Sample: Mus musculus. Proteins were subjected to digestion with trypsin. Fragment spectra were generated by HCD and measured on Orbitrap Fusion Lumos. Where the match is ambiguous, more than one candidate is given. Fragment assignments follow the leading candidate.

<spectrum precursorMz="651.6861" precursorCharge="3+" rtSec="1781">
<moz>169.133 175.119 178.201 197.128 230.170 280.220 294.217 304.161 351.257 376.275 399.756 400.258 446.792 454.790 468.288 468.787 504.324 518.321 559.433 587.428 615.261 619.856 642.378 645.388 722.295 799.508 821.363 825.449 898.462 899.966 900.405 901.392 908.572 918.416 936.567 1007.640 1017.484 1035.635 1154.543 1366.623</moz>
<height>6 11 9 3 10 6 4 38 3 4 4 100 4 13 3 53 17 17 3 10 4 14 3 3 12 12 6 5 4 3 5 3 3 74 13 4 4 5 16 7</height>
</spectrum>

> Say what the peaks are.
175.119 → y1
304.161 → y2
722.295 → y6
821.363 → y7
918.416 → y8
1017.484 → y9
1154.543 → y10
1366.623 → y12
587.428 → b1
294.217 → b1++
799.508 → b3
400.258 → b3++
936.567 → b4
468.787 → b4++
1035.635 → b5
518.321 → b5++
825.449 → b11++
900.405 → y8-H2O
901.392 → y8-NH3
559.433 → a1
908.572 → a4
1007.640 → a5
169.133 → int(VP-CO)
197.128 → int(VP)
615.261 → int(PVSSED)
230.170 → whole tag

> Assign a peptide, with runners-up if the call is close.
(tmt)-K(tmt)PDHVPVSSEDER (prob. 99%)

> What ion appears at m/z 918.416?
m/z 918.416, ion y8, the last 8 residues (PVSSEDER), charge 1+.

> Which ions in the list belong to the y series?
y1, y2, y6, y7, y8, y9, y10 and y12.

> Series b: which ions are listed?
b1, b3, b4, b5 and b11.

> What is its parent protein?
Ubiquitin-like modifier-activating enzyme 6 (Uba6, Q8C7R4), residues 810 to 822.